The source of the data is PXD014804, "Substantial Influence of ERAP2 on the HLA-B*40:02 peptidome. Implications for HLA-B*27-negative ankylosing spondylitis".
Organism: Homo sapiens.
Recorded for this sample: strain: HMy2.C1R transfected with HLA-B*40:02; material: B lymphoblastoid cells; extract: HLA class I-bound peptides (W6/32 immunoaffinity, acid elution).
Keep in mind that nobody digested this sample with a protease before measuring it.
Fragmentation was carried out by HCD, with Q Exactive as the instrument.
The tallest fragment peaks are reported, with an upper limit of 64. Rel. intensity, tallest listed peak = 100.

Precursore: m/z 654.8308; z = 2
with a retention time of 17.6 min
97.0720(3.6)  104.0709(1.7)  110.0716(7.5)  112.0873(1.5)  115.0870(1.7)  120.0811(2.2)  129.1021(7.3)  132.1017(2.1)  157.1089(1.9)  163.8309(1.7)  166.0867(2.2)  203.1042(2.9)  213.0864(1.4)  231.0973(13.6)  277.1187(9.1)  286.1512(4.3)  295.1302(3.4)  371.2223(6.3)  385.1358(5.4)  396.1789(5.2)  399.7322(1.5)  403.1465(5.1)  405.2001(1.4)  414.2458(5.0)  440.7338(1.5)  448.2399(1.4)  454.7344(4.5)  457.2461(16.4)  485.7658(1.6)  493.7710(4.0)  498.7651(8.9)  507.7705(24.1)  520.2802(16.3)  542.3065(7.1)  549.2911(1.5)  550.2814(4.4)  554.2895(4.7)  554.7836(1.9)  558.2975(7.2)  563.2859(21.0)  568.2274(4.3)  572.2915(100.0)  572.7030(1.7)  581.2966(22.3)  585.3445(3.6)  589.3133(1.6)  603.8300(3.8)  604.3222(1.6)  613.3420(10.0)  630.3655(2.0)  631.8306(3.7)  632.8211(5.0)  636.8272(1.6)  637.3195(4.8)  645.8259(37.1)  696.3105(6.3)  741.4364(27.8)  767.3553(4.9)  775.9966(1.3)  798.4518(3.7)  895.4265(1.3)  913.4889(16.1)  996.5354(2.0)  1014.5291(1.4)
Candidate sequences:
#1 REKQAKGDTEF | 99%
Modifications: none; Formula: C55H89N17O20; Precursor mass error: +0.1 ppm; Share of listed intensity explained: 73%; Taxon: Homo sapiens; Order not shown by the fragments: R1-E2
Explained peaks: b10(2+) 572.29, precursor-18(2+) 645.83, b6 741.44, b9(2+) 507.77, b10-18(2+) 563.29, b8(2+) 457.25, b8 913.49, internal-TE 231.10, b5 613.34, y2-18 277.12, b9-18(2+) 498.77, b4 542.31, y6 696.31, b6(2+) 371.22, y3 396.18, internal-GDTE 403.15, b3 414.25, y7 767.36, b2 286.15, y5 568.23, b7 798.45, a5 585.34, y2 295.13, internal-TE-28 203.10, y1 166.09, F immonium 120.08, b9-18 996.54, b7(2+) 399.73, R-17 immonium 112.09, b8-18(2+) 448.24, internal-TE-18 213.09, b9 1014.53, y8 895.43